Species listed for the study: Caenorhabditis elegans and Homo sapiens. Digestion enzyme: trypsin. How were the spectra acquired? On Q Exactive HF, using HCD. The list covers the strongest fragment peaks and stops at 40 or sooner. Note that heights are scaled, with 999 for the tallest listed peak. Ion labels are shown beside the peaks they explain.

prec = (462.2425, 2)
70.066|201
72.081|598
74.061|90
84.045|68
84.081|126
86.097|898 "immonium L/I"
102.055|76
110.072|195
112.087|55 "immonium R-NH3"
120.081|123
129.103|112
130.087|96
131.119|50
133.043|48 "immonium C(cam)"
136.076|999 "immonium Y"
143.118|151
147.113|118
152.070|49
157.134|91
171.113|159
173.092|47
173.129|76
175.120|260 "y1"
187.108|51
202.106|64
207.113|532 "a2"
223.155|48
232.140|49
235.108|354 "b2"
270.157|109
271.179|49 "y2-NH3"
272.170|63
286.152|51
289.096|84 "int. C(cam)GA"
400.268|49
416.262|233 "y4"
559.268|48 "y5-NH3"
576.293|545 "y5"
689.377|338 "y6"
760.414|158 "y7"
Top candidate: YAIC(cam)GAIR (99%)
Explained intensity: 61%
Bonds covered: 5 of 7
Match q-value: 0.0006
Precursor neutral mass: 922.470 Da